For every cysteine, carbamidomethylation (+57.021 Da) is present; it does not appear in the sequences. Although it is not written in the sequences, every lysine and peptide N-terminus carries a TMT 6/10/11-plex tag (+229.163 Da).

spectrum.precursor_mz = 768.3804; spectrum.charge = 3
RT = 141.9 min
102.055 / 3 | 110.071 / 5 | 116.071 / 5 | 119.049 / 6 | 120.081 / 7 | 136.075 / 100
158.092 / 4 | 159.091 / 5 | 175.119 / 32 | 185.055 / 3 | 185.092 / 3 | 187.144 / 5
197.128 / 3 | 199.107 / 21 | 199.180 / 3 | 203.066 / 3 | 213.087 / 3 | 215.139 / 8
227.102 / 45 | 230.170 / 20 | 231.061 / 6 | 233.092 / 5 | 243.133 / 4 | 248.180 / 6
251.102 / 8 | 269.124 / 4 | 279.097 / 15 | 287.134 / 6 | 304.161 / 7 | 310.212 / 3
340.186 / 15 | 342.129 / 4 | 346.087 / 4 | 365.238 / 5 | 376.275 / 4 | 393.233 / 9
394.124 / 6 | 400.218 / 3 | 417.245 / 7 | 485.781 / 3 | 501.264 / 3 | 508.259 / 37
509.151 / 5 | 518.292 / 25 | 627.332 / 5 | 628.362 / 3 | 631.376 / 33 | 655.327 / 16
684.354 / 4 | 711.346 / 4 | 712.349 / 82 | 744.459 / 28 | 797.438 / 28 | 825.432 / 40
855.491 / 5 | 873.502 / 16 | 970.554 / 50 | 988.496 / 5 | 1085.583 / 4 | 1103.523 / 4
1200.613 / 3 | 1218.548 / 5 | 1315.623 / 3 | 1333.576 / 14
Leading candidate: YDFGIYDDDPEIITLER (very strong)
Mass error: -0.6 ppm; Share of listed intensity explained: 93%; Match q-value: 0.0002; Organism: Mus musculus; Neutral mass: 2302.119 Da; Stretches of unproven order: none
Marked peaks: [(102.06, "Imm-E"), (120.08, "Imm-F"), (136.08, "Imm-Y"), (158.09, "y(1)-NH3"), (175.12, "y(1)"), (185.09, "internal DP-CO"), (187.14, "internal IT-CO"), (197.13, "internal IT-H2O"), (199.11, "internal PE-CO"), (203.07, "internal DD-CO"), (213.09, "internal DP"), (215.14, "internal IT"), (227.10, "internal PE"), (230.17, "intact tag"), (231.06, "internal DD"), (243.13, "internal EI"), (251.10, "internal YD-CO"), (279.10, "internal YD"), (287.13, "y(2)-NH3"), (304.16, "y(2)"), (340.19, "internal PEI"), (342.13, "internal DPE"), (346.09, "internal DDD"), (365.24, "a(1)"), (393.23, "b(1)"), (394.12, "internal YDD"), (400.22, "y(3)-NH3"), (417.25, "y(3)"), (485.78, "y(8) 2+"), (501.26, "y(4)-NH3"), (508.26, "b(2)"), (509.15, "internal YDDD"), (518.29, "y(4)"), (627.33, "a(3)"), (631.38, "y(5)"), (655.33, "b(3)"), (684.35, "a(4)"), (712.35, "b(4)"), (744.46, "y(6)"), (797.44, "a(5)"), (825.43, "b(5)"), (855.49, "y(7)-H2O"), (873.50, "y(7)"), (970.55, "y(8)"), (988.50, "b(6)"), (1085.58, "y(9)"), (1103.52, "b(7)"), (1200.61, "y(10)"), (1218.55, "b(8)"), (1315.62, "y(11)"), (1333.58, "b(9)")]

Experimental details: The sample material stems from Mus musculus. Protein cleavage by trypsin. Instrument = Q Exactive; fragmentation = HCD.